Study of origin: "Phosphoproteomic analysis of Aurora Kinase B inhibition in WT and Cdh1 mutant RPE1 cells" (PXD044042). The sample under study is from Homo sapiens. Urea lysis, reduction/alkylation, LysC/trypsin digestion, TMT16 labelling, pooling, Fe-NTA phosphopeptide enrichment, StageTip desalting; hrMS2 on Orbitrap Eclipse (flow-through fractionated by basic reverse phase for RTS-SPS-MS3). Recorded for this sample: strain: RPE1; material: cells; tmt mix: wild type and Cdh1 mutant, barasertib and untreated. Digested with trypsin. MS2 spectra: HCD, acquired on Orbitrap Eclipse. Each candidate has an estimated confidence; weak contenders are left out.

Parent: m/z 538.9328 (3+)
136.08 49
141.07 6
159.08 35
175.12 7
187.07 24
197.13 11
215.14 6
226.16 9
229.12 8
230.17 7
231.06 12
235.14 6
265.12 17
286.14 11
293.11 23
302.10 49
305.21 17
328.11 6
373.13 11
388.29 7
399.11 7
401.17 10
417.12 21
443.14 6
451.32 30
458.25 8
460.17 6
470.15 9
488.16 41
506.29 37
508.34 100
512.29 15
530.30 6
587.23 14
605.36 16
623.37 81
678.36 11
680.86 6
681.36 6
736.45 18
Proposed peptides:
1) DADDAVYELDGK[TMTpro] (99%)
Modified residues: a TMTpro tag on K12 | Elemental formula: C63[13C]7H108N14[15N]2O27 | Calculated monoisotopic mass: 1613.7745 Da | Precursor error: +1.3 ppm | Matched intensity: 80% | Bond coverage: 9 of 11 | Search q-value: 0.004 | Organism: Homo sapiens | Order not fixed by the main ion series: D1-A2, Y7-E8
Labelled peaks: 136.08 immonium Y | 159.08 a2 | 187.07 b2 | 226.16 y1++ | 229.12 LD internal | 231.06 DD internal | 265.12 YE-CO internal | 286.14 DAV internal | 293.11 YE internal | 302.10 b3 | 305.21 cleaved tag | 373.13 ADDA internal | 399.11 b4-H2O | 401.17 DDAV internal | 417.12 b4 | 451.32 y1 | 460.17 a5 | 470.15 b5-H2O | 488.16 b5 | 508.34 y2 | 587.23 b6 | 605.36 y3-H2O | 623.37 y3 | 736.45 y4